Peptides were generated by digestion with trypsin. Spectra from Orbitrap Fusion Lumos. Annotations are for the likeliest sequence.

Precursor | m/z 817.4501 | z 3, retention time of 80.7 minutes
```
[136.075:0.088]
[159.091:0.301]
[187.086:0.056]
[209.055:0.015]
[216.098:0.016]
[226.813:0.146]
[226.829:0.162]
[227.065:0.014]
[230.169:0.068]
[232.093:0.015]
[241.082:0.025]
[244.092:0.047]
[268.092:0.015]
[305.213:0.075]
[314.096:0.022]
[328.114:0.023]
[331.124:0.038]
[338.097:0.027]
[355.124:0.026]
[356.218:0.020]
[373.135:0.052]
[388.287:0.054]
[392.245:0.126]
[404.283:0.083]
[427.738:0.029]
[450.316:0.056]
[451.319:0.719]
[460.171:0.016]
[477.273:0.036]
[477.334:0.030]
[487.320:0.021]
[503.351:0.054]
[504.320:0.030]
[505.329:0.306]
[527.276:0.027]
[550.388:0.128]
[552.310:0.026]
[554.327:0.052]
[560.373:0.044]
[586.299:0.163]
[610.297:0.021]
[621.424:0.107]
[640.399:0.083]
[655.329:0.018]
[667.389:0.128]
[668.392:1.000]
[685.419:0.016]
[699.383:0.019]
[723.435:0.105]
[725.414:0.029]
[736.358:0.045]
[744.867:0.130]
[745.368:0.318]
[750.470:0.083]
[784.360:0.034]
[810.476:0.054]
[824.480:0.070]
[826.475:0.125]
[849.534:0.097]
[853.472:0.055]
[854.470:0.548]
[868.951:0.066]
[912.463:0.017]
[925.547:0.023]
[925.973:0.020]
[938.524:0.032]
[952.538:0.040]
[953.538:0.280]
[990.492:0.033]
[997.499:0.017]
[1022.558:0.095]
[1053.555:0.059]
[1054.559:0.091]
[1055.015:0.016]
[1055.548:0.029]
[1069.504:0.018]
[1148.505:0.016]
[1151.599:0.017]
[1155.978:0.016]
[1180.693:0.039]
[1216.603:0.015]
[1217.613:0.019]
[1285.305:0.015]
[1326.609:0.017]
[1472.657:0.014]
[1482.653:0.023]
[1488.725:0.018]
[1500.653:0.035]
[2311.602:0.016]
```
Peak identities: 451.319 [y1 +K[TMTpro]] | 550.388 [y2 +V] | 621.424 [y3 +A] | 750.470 [y4 +E] | 849.534 [y5 +V] | 404.283 [b1 +[TMTpro]-V] | 503.351 [b2 +V] | 560.373 [b3 +G] | 723.435 [b4 +Y] | 938.524 [b6 +SQ] | 1053.555 [b7 +D] | 1488.725 [b11] | 331.124 [int SQD] | 136.075 [Y immonium] | 305.213 [cleaved tag]
Rank 1: [TMTpro]-VVGYSQDYSNAIVEAVK[TMTpro]
Conf.: 99%
Chemical formula: C98[13C]14H178N22[15N]4O34
Error: -2.7 ppm
Share of listed intensity explained: 23%
Bond coverage: 12 of 16
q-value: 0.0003
Residues the ladder does not order: S5-Q6, Y8-A11